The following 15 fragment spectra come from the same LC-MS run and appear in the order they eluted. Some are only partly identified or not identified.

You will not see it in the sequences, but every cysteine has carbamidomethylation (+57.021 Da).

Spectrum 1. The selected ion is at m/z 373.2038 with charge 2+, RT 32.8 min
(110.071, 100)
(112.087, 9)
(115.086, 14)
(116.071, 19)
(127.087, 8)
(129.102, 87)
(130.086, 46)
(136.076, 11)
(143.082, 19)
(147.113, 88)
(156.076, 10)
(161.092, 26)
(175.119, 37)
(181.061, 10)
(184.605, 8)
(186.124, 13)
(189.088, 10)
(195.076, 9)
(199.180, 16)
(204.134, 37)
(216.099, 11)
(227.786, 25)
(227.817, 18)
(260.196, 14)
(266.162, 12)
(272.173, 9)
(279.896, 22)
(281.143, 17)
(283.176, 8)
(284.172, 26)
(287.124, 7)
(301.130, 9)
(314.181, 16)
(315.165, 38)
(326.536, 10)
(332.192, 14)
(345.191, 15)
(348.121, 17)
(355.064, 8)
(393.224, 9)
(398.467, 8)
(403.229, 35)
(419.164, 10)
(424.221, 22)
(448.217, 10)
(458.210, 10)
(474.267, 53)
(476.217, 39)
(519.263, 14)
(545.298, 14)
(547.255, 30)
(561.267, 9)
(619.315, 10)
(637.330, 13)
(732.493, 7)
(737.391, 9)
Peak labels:
147.113: y1
204.134: y2
332.192: y4
186.124: b2
283.176: b3
129.102: y1-H2O
130.086: y1-NH3
314.181: y4-H2O
315.165: y4-NH3
Putative IDs:
* KGPMAGGK, 75%
* anything else, 25%
Neutral mass: 744.393 Da
Probably mixed in: KAM(ox)EAVAAQGK, 3+, precursor 373.86. Ions: y4 403.229, y5 474.267, b4 476.217, b5 547.255

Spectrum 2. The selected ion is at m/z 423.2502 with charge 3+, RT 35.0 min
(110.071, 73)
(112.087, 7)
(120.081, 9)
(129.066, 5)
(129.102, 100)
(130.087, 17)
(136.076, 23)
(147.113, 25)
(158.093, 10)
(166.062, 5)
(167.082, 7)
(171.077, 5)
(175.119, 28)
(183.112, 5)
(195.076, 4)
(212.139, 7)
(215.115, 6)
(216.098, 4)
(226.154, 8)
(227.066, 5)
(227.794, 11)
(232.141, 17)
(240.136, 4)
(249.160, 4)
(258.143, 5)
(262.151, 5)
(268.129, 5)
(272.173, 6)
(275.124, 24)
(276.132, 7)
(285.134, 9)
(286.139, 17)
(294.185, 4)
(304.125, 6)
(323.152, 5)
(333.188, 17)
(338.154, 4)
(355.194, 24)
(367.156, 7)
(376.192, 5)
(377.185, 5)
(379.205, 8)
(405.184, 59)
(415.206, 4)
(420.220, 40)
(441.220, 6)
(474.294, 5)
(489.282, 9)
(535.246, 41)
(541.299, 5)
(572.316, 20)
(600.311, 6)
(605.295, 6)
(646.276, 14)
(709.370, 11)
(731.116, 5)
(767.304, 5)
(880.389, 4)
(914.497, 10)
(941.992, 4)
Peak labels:
147.113: y1
474.294: y4
914.497: y8
226.154: b2
129.102: y1-H2O
130.087: y1-NH3
Putative IDs:
* KPKPTNQVEVK, 70%
* anything else, 30%
Neutral mass: 1266.729 Da
Probably mixed in: M(ox)KELSQDSTGR, 3+, precursor 423.20. Ions: y1 175.119, y2 232.141, y3 333.188, y4 420.220, y5 535.246, b5 605.295

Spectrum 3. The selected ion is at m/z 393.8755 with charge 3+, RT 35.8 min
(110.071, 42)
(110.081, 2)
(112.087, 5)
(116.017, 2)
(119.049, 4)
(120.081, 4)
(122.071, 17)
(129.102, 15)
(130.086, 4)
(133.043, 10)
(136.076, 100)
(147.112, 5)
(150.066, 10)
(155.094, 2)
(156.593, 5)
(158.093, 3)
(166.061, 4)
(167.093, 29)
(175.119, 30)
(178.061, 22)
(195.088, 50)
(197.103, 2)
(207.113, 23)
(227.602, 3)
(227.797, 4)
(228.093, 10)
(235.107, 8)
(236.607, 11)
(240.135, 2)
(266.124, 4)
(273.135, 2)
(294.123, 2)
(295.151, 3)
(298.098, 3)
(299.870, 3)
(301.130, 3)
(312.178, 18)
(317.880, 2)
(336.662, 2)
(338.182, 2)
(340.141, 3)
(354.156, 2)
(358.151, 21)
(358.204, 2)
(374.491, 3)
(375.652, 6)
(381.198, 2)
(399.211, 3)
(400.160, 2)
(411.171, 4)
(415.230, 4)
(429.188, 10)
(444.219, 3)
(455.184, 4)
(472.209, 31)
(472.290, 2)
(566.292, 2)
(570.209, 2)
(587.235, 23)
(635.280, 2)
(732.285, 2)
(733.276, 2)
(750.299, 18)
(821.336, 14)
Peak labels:
175.119: y1
338.182: y2
566.292: y4
158.093: y1-NH3
112.087: immonium R-NH3
136.076: immonium Y
Putative IDs:
* KREAEEVYR, 30%
* anything else, 70%
Neutral mass: 1178.605 Da

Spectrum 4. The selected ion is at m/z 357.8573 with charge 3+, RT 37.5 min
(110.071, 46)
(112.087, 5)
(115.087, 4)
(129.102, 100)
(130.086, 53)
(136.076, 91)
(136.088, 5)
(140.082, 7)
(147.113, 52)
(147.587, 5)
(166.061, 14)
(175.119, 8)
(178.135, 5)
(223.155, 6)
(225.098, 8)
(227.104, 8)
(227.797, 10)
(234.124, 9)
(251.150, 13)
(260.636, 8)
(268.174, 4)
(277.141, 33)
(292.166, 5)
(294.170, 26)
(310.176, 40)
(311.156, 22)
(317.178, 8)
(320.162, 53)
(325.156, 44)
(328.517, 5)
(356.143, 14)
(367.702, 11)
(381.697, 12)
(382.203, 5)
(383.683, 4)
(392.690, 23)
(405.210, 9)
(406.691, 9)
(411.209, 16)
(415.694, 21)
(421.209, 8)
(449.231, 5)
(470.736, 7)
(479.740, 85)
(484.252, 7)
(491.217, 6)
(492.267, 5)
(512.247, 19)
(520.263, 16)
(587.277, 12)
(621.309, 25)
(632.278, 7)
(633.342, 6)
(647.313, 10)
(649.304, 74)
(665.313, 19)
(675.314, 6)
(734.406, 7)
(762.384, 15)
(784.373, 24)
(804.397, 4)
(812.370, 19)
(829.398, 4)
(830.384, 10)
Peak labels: no ion series assigned
Putative IDs: unidentified
Neutral mass: 1070.550 Da

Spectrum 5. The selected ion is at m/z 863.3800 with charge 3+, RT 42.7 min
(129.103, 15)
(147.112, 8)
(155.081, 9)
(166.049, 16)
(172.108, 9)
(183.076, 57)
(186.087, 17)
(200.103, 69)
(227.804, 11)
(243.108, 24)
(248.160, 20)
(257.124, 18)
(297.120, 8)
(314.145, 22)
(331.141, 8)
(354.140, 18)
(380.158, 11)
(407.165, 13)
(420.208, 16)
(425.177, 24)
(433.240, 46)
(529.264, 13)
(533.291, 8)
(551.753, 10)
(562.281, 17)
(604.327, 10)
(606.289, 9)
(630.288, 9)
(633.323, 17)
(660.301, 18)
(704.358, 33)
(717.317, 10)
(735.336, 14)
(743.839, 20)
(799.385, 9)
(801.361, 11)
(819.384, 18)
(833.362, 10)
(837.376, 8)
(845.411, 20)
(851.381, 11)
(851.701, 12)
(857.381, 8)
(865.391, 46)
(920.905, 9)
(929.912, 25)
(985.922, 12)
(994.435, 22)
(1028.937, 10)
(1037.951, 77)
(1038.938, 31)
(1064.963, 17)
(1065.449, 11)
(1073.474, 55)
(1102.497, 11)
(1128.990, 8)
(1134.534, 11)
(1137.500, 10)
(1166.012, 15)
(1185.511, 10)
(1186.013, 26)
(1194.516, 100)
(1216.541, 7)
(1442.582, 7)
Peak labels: no ion series assigned
Putative IDs: no reliable match
Neutral mass: 2587.118 Da
Some peaks fit a peptide that may have been co-isolated: AQGGQASEEGADRNGGPGEDAAEGQTK, 3+, precursor 863.04. Ions: y1 147.112, b2 200.103, y2 248.160, b3 257.124, b4 314.145, y4 433.240, y5 562.281, y6 633.323, y7 704.358, y8 819.384, y11 1102.497, y13 1216.541

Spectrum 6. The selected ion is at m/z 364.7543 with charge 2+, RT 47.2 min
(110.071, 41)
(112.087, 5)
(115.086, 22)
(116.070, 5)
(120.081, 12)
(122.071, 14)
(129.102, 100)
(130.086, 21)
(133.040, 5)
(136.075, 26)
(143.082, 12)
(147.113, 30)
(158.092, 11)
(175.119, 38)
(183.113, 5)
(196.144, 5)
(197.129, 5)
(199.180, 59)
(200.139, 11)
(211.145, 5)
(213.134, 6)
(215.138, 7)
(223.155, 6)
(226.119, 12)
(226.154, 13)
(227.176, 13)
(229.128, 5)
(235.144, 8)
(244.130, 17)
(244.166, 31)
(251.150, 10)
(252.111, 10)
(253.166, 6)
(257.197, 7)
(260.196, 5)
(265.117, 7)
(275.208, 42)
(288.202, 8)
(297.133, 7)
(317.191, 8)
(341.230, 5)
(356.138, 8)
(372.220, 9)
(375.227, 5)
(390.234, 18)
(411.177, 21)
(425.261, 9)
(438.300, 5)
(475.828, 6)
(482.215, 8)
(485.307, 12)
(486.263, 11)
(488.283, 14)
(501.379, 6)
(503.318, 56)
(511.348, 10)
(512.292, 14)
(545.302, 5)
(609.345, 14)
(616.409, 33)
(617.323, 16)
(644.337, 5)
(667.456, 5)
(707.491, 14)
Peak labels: no ion series assigned
Putative IDs: unknown
Neutral mass: 727.494 Da

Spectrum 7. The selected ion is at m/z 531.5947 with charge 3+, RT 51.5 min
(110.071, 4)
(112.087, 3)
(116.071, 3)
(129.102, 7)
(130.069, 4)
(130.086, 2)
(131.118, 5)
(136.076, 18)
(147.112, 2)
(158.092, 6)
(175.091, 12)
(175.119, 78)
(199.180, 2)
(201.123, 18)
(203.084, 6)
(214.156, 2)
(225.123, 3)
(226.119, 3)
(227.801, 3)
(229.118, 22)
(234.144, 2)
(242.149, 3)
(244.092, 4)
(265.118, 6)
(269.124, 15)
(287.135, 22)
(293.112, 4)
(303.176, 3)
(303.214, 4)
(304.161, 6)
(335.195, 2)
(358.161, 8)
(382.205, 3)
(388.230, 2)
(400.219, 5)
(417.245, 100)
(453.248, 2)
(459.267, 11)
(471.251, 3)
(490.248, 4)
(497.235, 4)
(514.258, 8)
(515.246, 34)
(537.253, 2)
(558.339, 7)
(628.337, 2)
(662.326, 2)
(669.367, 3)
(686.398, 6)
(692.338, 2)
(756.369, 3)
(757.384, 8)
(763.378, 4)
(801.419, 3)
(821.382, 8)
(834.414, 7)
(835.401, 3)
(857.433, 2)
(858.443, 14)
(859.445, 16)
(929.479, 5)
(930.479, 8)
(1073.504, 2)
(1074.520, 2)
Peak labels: no ion series assigned
Putative IDs: none found
Neutral mass: 1591.762 Da

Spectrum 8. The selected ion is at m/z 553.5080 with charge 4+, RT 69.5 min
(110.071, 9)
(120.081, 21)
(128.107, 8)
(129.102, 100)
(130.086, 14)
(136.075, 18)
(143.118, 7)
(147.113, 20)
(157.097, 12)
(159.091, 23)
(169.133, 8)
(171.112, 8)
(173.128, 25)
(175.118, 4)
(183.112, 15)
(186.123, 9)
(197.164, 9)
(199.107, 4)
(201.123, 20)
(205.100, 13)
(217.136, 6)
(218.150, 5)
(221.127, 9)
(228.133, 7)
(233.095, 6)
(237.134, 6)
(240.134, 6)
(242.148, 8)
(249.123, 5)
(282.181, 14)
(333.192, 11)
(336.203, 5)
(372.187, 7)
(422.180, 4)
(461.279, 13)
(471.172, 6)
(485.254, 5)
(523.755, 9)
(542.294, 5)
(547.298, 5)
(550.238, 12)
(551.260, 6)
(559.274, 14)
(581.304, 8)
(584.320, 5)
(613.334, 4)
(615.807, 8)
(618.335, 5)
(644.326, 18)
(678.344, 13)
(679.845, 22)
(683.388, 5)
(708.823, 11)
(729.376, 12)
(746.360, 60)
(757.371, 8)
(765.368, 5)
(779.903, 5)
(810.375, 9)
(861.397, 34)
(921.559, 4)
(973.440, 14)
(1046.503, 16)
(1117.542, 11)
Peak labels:
147.113: y1
218.150: y2
921.559: y8
461.279: y8++
233.095: b2
129.102: y1-H2O
130.086: y1-NH3
201.123: y2-NH3
205.100: a2
110.071: immonium H
Putative IDs:
* TMEPEEDVEDDPKVHLEAK, 60%
* anything else, 40%
Neutral mass: 2210.003 Da
Probably mixed in: VTVAGLAGKDPVQCSR, 3+, precursor 553.29. Ions: y1 175.118, y3 422.180, y4 550.238, y6 746.360, y9 1046.503, y10 1117.542

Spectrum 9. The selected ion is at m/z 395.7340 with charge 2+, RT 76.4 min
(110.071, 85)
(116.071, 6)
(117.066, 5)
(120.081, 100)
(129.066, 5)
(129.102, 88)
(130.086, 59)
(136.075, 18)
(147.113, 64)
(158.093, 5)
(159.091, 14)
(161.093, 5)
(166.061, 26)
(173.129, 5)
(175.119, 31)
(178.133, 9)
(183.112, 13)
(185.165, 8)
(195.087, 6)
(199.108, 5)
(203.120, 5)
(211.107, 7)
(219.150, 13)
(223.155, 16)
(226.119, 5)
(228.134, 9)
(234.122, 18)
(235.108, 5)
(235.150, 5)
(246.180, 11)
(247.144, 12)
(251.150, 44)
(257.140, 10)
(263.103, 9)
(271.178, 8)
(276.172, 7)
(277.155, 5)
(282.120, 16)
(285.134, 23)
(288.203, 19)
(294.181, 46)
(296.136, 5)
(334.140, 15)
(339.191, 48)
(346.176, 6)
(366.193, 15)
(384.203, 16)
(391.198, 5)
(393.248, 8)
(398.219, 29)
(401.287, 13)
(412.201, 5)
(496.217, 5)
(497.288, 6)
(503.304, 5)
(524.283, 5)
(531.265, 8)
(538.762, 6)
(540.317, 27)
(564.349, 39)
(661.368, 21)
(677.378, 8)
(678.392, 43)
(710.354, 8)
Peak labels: no ion series assigned
Putative IDs: unidentified
Neutral mass: 789.453 Da

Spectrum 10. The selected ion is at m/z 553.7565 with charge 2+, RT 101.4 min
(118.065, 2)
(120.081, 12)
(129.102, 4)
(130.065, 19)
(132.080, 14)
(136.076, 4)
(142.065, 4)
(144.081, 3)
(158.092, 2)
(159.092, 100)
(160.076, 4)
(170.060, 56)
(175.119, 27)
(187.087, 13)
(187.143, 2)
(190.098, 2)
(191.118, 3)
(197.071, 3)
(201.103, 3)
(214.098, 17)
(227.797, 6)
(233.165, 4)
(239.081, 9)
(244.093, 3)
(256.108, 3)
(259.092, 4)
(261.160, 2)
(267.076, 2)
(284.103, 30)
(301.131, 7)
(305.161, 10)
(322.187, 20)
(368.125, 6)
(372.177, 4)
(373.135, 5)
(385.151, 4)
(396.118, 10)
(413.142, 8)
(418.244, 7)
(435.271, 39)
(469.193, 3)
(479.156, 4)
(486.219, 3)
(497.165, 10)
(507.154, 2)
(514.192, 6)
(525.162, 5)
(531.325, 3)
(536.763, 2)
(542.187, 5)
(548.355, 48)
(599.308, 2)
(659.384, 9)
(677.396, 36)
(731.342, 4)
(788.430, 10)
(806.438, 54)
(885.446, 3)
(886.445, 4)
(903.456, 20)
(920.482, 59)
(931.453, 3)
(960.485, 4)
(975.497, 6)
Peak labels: no ion series assigned
Putative IDs: no reliable match
Neutral mass: 1105.498 Da

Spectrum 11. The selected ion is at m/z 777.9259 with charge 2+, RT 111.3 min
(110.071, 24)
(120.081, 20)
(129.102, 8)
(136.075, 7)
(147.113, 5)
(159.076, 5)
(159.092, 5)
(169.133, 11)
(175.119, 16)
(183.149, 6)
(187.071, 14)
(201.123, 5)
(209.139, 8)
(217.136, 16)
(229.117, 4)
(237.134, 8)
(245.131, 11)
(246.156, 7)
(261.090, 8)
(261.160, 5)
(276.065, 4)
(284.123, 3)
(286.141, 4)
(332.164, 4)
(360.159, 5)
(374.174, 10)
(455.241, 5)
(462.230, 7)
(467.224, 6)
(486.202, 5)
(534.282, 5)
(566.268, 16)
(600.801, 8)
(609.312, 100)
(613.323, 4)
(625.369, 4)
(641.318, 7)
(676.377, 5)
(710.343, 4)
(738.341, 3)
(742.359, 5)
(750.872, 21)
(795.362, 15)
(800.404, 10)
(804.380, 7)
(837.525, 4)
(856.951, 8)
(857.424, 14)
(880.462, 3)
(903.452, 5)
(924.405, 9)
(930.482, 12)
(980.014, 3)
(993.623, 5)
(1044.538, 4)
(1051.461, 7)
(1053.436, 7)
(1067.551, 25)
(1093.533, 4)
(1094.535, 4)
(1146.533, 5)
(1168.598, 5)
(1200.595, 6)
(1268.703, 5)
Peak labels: no ion series assigned
Putative IDs: unknown
Neutral mass: 1553.837 Da
Some peaks fit a peptide that may have been co-isolated: AFVHWYVGEGMEEGEFSEAR, 3+, precursor 777.34. Ions: y1 175.119, y2 246.156, b4 455.241, y4 462.230, b5 641.318, y6 738.341, y7 795.362, b6 804.380, b7 903.452, y8 924.405, b10 1146.533

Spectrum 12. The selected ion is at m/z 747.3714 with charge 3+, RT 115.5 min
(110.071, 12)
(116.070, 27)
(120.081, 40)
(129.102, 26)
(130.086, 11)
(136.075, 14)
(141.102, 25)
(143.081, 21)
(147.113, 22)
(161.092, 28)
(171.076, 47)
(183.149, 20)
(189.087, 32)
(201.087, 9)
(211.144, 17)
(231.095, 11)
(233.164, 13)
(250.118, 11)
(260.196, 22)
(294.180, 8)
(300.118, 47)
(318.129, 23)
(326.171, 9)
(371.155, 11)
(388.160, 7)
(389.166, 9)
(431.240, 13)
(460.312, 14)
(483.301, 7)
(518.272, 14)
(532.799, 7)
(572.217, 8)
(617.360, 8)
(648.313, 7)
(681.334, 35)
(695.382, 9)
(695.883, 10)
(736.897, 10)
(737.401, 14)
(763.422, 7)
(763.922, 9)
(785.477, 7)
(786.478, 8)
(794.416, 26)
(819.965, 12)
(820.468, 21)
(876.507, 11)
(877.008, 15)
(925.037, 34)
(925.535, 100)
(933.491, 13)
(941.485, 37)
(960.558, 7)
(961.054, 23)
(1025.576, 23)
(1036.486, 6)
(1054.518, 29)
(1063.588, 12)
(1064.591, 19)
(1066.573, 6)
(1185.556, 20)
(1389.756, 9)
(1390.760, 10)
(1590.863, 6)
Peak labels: no ion series assigned
Putative IDs: unidentified
Neutral mass: 2239.092 Da

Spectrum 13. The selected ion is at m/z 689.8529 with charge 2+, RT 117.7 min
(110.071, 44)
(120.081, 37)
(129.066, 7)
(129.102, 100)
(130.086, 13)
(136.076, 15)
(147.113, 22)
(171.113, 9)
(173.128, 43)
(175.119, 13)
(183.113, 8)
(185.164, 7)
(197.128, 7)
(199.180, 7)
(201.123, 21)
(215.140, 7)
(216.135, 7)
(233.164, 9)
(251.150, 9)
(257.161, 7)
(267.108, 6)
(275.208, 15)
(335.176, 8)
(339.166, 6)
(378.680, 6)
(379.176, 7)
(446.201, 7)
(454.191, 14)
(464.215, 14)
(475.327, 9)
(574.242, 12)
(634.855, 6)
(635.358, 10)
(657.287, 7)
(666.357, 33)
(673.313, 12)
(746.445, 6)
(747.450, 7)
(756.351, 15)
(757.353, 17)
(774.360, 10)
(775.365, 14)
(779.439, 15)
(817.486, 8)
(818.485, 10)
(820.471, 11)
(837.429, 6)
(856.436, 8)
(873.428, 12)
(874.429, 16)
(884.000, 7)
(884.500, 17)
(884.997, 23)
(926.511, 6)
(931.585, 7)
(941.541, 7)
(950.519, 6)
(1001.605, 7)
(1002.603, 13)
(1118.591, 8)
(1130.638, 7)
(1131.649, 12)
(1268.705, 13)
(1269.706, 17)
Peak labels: no ion series assigned
Putative IDs: none found
Neutral mass: 1377.691 Da
Some peaks fit a peptide that may have been co-isolated: SKDDQVTVIGAGVTLHEALAAAESLKK, 4+, precursor 688.63. Ions: y1 147.113, b2 216.135, y2 275.208, y4 475.327, b5 574.242, b6 673.313, y7 746.445, b7 774.360, b8 873.428, y10 1001.605, y11 1130.638

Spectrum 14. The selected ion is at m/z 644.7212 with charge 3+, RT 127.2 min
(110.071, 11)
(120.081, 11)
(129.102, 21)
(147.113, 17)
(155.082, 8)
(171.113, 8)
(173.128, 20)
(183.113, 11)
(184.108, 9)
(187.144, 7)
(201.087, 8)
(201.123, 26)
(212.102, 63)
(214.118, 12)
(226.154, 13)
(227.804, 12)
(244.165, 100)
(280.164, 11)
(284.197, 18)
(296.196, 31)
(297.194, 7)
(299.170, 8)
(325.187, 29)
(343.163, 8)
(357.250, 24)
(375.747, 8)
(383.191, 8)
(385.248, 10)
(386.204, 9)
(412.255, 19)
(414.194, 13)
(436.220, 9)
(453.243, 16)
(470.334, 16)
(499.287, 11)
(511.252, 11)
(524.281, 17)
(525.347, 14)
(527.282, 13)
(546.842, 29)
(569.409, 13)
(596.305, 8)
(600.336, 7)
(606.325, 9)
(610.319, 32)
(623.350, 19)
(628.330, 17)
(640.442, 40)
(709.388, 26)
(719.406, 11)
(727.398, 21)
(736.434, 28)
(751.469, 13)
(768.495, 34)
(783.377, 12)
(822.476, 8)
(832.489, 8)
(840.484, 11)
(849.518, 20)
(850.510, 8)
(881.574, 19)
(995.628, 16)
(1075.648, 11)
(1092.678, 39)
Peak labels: no ion series assigned
Putative IDs: unidentified
Neutral mass: 1931.142 Da
Some peaks fit a peptide that may have been co-isolated: VTIAQGGVLPNIQAVLLPK, 3+, precursor 644.39. Ions: y1 147.113, b2 201.123, y2 244.165, y3 357.250, b4 385.248, y4 470.334, y6 640.442, y7 768.495, y9 995.628, y10 1092.678

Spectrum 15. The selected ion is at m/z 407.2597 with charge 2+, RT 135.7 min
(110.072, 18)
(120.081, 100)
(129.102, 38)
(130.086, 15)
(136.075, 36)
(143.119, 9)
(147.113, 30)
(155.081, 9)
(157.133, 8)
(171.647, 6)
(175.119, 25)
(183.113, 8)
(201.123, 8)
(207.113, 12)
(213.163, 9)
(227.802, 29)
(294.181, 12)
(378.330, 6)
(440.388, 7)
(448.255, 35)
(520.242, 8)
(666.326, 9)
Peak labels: no ion series assigned
Putative IDs: not identified
Neutral mass: 812.505 Da

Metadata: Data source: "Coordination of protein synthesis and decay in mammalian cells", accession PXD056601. Sample origin: Mus musculus. Proteolysis: trypsin. The instrument in this experiment was Orbitrap Exploris 480; ions were fragmented by HCD.